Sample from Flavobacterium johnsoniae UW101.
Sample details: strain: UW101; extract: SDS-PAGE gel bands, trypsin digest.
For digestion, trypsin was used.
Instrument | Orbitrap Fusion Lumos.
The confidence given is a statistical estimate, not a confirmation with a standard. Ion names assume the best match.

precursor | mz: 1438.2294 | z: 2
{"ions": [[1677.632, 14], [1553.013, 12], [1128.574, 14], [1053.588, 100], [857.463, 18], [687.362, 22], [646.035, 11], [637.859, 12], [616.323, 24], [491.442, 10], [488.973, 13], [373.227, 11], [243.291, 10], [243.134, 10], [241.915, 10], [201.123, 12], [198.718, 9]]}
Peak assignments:
616.323  y5
687.362  y6
857.463  y8
1053.588  y10
201.123  b2
243.134  int LE
Call: SILEVTPTFSC(cam)SNLC(cam)IPVAVAPIAC(cam)R
Certainty: 0.60
Precursor neutral mass: 2874.444 Da